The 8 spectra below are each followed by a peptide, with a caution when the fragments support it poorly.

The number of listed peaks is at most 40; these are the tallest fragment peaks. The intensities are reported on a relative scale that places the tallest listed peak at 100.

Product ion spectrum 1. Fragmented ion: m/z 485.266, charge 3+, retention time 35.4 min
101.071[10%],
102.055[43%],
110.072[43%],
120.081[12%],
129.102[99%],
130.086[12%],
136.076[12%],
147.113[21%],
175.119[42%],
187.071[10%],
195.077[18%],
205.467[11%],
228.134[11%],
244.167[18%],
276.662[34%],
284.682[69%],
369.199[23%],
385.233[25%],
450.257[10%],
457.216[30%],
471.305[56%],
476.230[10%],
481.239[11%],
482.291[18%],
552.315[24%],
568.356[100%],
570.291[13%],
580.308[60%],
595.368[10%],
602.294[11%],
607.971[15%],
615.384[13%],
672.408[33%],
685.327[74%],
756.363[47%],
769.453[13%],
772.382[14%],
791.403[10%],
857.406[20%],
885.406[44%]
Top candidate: [+57.0215]-ATMPQVPGGSVKPK
P(correct): 30%
Other possibilities: ATM[+57.0215]PQVPGGSVKPK (confidence 5%)
Matched peaks (first sequence): 101.071 a(1), 129.102 y(1)-H2O, 130.086 y(1)-NH3, 147.113 y(1), 244.167 y(2), 385.233 y(8)²⁺, 615.384 y(6), 672.408 y(7), 685.327 b(6), 769.453 y(8)

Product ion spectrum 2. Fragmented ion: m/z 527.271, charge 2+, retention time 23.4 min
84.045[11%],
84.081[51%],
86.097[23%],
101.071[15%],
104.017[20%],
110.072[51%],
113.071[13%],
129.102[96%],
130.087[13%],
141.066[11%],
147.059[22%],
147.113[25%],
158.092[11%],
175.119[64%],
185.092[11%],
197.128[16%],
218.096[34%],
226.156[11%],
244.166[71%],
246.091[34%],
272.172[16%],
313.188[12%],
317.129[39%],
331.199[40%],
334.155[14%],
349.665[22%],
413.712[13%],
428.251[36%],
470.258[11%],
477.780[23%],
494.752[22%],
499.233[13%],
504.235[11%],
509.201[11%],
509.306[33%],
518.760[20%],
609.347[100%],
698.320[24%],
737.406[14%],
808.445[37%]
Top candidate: C[+71.0371]AAQPHTVR
P(correct): 55%
Matched peaks: 84.045 Imm-Q-NH3, 101.071 Imm-Q, 110.072 Imm-H, 147.059 a(1), 158.092 y(1)-NH3, 175.119 y(1), 218.096 a(2), 246.091 b(2), 317.129 b(3), 609.347 y(5), 737.406 y(6), 808.445 y(7)

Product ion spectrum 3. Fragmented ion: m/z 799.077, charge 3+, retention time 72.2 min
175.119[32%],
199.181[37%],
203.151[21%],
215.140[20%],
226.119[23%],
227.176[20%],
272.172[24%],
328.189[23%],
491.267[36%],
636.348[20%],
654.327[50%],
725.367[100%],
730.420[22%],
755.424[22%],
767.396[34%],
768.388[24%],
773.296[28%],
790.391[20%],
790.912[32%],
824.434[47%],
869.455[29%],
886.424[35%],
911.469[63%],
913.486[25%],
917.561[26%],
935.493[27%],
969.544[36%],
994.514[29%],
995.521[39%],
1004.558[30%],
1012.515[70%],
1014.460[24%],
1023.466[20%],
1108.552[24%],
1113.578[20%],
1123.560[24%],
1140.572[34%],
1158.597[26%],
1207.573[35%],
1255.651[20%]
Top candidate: DKVLTAEELNAAQTSVAYGC[+71.0371]IK
P(correct): 40%
Matched peaks: 215.140 int. LT, 226.119 b(2)-H2O, 491.267 y(4), 654.327 y(5), 725.367 y(6), 824.434 y(7), 911.469 y(8), 994.514 y(9)-H2O, 1012.515 y(9), 1113.578 b(10), 1140.572 y(10), 1255.651 b(12)

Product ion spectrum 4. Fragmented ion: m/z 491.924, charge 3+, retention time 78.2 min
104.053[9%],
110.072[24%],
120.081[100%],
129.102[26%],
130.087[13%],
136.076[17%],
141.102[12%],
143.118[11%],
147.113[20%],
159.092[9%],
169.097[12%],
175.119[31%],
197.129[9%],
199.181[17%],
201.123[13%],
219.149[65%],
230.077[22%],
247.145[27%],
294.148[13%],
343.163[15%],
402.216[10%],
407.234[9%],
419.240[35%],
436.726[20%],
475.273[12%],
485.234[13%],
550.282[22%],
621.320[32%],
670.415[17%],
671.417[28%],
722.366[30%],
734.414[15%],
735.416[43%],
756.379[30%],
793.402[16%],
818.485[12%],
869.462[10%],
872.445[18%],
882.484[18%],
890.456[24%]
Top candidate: NDIAAVPATAMPFR
P(correct): 99%
Matched peaks: 104.053 Imm-M, 120.081 Imm-F, 141.102 int. PA-CO, 169.097 int. PA, 175.119 y(1), 197.129 int. VP, 230.077 b(2), 343.163 b(3), 402.216 y(3)-NH3, 419.240 y(3), 436.726 y(8)-H2O²⁺, 485.234 b(5), 550.282 y(4), 621.320 y(5), 722.366 y(6), 793.402 y(7), 872.445 y(8)-H2O, 890.456 y(8)

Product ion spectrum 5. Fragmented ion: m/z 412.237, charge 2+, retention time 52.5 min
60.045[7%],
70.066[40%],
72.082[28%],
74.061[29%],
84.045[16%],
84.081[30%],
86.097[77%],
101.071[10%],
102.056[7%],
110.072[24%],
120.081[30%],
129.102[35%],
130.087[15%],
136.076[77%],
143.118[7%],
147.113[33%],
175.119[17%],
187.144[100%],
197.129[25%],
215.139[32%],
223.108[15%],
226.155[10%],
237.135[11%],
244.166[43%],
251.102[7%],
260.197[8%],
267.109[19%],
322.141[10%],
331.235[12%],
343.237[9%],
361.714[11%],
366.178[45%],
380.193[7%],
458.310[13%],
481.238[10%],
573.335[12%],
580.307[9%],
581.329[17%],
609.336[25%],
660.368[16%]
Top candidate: TLEHVPK
P(correct): 98%
Matched peaks: 70.066 Imm-P, 72.082 Imm-V, 74.061 a(1), 84.045 Imm-E-H2O, 84.081 Imm-K-NH3, 86.097 Imm-L/I, 102.056 Imm-E, 110.072 Imm-H, 129.102 y(1)-H2O, 130.087 y(1)-NH3, 147.113 y(1), 187.144 a(2), 197.129 b(2)-H2O, 215.139 b(2), 226.155 y(2)-H2O, 237.135 int. HV, 244.166 y(2), 267.109 int. EH, 343.237 y(3), 361.714 y(6)²⁺, 366.178 int. EHV, 380.193 int. LEH, 481.238 b(4), 580.307 b(5), 609.336 y(5)

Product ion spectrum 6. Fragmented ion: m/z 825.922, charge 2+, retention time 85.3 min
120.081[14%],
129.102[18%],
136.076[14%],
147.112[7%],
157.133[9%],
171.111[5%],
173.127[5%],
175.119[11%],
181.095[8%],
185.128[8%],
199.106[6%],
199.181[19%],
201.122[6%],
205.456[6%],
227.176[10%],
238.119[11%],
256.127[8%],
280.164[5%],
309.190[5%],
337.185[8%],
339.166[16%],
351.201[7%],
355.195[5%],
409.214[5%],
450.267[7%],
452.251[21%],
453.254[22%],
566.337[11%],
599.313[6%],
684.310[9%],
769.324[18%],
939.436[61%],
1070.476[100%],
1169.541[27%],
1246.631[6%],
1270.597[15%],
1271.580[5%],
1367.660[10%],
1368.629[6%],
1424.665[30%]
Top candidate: LLGPTVMLGGC[+57.0215]E[+14.0157]FSR
P(correct): 85%
Matched peaks: 120.081 Imm-F, 171.111 int. LG, 173.127 int. TV-CO, 175.119 y(1), 181.095 int. PT-H2O, 199.106 int. PT, 199.181 a(2), 201.122 int. TV, 227.176 b(2), 238.119 int. GPT-H2O, 256.127 int. GPT, 355.195 int. GPTV, 409.214 y(3), 769.324 y(6), 939.436 y(8), 1070.476 y(9), 1169.541 y(10), 1270.597 y(11), 1367.660 y(12), 1424.665 y(13)

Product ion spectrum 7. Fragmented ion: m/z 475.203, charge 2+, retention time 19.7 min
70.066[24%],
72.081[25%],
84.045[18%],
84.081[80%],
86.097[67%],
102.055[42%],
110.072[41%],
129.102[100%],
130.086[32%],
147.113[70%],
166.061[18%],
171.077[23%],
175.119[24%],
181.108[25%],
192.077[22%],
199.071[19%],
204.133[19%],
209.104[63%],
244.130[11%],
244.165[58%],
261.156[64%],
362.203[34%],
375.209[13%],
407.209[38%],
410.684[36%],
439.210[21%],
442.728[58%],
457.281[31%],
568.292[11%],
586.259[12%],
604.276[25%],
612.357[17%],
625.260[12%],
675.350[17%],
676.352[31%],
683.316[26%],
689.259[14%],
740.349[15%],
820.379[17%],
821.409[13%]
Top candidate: ESEEGC[+71.0371]PK
P(correct): 70%
Matched peaks: 70.066 Imm-P, 84.045 Imm-E-H2O, 84.081 Imm-K-NH3, 102.055 a(1), 129.102 y(1)-H2O, 130.086 y(1)-NH3, 147.113 y(1), 199.071 b(2)-H2O, 244.165 y(2), 410.684 y(7)²⁺, 586.259 y(5)-H2O, 604.276 y(5)

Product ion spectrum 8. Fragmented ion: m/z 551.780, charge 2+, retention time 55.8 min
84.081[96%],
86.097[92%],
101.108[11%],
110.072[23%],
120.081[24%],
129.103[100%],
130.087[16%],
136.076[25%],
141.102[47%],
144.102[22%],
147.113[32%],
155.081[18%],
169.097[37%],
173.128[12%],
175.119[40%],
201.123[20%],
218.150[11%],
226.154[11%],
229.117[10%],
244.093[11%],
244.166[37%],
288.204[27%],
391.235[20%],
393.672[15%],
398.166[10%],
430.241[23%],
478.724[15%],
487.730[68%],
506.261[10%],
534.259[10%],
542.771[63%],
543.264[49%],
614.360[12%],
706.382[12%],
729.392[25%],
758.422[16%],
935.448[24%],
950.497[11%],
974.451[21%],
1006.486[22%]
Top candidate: KLYDIDVAK with a calcium ion in place of two protons (+37.947 Da); the site is not settled
P(correct): 90%
Matched peaks: 84.081 Imm-K-NH3, 86.097 Imm-L/I, 101.108 a(1), 129.103 y(1)-H2O, 130.087 y(1)-NH3, 136.076 Imm-Y, 147.113 y(1), 201.123 y(2)-NH3, 218.150 y(2), 393.672 b(6)²⁺, 478.724 b(8)²⁺, 487.730 y(8)²⁺, 542.771 prec-H2O²⁺, 543.264 prec-NH3²⁺, 974.451 y(8)

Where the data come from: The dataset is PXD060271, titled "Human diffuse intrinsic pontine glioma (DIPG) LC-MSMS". The origin of the sample is Homo sapiens. Digestion: trypsin. Instrument used: Q Exactive HF. Fragmentation used: HCD.